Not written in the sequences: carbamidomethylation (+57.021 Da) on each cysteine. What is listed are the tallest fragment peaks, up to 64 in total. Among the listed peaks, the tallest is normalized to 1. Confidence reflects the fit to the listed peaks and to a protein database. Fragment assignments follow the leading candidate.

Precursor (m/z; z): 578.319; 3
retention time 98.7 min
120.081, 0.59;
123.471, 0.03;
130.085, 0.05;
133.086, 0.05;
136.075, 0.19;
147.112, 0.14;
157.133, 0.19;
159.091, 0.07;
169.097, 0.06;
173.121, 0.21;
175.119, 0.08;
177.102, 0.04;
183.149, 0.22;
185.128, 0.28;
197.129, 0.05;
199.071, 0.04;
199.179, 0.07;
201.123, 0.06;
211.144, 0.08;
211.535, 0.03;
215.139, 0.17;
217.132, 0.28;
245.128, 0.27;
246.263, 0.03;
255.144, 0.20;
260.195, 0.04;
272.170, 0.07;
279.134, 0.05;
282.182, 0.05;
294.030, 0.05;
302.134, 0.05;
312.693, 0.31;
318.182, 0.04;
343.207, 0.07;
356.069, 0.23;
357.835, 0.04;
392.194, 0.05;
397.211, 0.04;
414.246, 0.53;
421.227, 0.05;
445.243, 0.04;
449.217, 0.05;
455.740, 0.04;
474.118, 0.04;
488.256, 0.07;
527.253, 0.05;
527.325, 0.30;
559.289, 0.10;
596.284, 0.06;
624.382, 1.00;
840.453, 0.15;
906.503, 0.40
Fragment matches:
m/z 120.081: imm F
m/z 157.133: a2
m/z 169.097: int(AP)
m/z 175.119: y1
m/z 183.149: int(LP-CO)
m/z 185.128: b2
m/z 211.144: int(LP)
m/z 217.132: int(PF-CO)
m/z 245.128: int(PF)
m/z 255.144: y2-NH3
m/z 272.170: y2
m/z 282.182: int(ALP)
m/z 312.693: y6++
m/z 343.207: y3
m/z 392.194: int(PFF)
m/z 397.211: y4-NH3
m/z 414.246: y4
m/z 449.217: int(PFFG)
m/z 527.325: y5
m/z 596.284: int(PFFGF)
m/z 624.382: y6
m/z 840.453: y8
Peptide candidates:
* LALPFFGFSEPLAAPR (confidence 99%)
Modifications: none; Theoretical neutral mass: 1731.9348 Da; Backbone bonds with an ion: 8 of 15; Taxon: Mus musculus

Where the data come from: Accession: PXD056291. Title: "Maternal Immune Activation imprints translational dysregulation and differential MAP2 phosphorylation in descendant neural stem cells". Sampled organism(s): Mus musculus. Experimental condition: material: neural stem cell line from fetal forebrain. The sample was digested using trypsin. Spectra from Q Exactive.